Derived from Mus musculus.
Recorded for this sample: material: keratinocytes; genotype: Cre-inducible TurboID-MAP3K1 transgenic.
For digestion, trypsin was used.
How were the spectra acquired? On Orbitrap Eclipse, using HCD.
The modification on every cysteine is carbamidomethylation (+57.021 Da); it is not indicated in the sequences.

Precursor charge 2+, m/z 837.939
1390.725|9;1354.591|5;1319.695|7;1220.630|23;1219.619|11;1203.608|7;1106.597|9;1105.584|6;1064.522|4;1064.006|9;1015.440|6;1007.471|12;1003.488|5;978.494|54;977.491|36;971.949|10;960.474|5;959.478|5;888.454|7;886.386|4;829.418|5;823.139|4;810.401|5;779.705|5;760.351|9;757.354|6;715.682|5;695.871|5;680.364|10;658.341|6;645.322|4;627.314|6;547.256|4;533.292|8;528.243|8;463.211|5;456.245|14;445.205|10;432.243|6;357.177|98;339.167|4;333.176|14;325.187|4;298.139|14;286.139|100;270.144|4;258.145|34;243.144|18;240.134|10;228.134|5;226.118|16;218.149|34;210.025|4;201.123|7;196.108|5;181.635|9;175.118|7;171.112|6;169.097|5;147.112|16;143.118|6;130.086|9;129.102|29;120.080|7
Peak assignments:
147.112  y1
218.149  y2
333.176  y3
432.243  y4
533.292  y5
680.364  y6
977.491  y9
1105.584  y10
1219.619  y11
286.139  b3
357.177  b4
456.245  b5
129.102  y1-H2O
130.086  y1-NH3
201.123  y2-NH3
959.478  y9-H2O
960.474  y9-NH3
339.167  b4-H2O
978.494  b10-NH3
258.145  a3
829.418  parent-NH3++
143.118  internal-VA-CO
169.097  internal-PA
171.112  internal-VA
228.134  internal-GVA
243.144  internal-NK
298.139  internal-PAE
445.205  internal-PAEF
645.322  internal-PAEFTV
120.080  imm F
Sequence: [Formyl]-TGVAVNKPAEFTVDAK
Match confidence: 0.90
Lower-ranked matches: none found
Mods: formylation on the N-terminus
Chemical formula: C74H119N19O25
Monoisotopic mass: 1673.8625 Da
Share of listed intensity explained: 70%
Protein match: Filamin-A (Flna, Q8BTM8)
Organism: Mus musculus
Neutral mass: 1673.863 Da
Order not shown by the fragments: T1-V3, P8-E10